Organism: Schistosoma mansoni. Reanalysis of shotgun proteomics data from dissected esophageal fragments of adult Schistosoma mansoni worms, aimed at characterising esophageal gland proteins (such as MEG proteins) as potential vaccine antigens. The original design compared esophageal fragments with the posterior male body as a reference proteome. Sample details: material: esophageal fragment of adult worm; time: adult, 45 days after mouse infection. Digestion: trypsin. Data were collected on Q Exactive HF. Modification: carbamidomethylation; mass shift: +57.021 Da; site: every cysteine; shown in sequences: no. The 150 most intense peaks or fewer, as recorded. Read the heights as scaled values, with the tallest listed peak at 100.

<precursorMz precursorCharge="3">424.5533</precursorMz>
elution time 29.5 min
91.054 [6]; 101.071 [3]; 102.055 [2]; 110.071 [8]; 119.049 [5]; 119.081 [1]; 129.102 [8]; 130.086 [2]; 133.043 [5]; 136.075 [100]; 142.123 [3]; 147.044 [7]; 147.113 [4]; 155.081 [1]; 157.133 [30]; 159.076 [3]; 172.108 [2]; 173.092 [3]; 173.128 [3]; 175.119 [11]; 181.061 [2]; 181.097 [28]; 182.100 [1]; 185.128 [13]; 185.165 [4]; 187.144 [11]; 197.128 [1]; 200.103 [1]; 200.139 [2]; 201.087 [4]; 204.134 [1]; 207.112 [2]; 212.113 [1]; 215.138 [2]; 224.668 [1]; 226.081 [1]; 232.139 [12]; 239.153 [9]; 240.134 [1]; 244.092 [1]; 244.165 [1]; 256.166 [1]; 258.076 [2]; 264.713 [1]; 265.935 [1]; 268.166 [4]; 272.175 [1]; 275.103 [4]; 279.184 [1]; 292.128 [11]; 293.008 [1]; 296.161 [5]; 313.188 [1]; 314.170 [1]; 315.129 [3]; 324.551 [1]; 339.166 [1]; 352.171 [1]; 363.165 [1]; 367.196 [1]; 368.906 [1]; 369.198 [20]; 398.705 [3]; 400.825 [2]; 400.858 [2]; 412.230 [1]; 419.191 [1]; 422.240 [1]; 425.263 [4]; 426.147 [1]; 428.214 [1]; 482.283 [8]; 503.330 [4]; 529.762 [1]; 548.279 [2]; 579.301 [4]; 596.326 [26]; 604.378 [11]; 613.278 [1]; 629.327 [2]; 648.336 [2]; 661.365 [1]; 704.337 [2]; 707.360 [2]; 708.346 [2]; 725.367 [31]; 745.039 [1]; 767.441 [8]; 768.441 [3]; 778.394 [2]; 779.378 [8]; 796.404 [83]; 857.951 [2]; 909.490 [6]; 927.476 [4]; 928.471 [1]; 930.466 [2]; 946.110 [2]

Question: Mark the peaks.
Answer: y1 +R (175.119) | y2 +G (232.139) | y3 +H (369.198) | y4 +L (482.283) | y5 +N (596.326) | y6 +E (725.367) | y7 +A (796.404) | y7 2+ (398.705) | y8 +I (909.490) | b2 +YQ (292.128) | b3 +A (363.165) | y3-NH3 (352.171) | y5-NH3 (579.301) | y6-H2O (707.360) | y6-NH3 (708.346) | y7-H2O (778.394) | y7-NH3 (779.378) | b2-NH3 (275.103) | internal-AI-CO (157.133) | internal-QA-CO (172.108) | internal-AE-CO (173.092) | internal-AI (185.128) | internal-QA (200.103) | internal-AE (201.087) | internal-EN-H2O (226.081) | internal-EN (244.092) | internal-AIA (256.166) | internal-IAE-H2O (296.161) | internal-QAI (313.188) | internal-IAE (314.170) | internal-AEN (315.129) | internal-IAEN (428.214) | Q immonium (101.071) | E immonium (102.055) | H immonium (110.071) | Y immonium (136.075)

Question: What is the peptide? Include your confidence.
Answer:
1. YQAIAENLHGR - 0.99

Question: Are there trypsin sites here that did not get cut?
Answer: Zero.

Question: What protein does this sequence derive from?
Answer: Nesprin-1 (A0A5K4FED1), residues 1886 to 1896 (other genes whose proteins hold it: 2).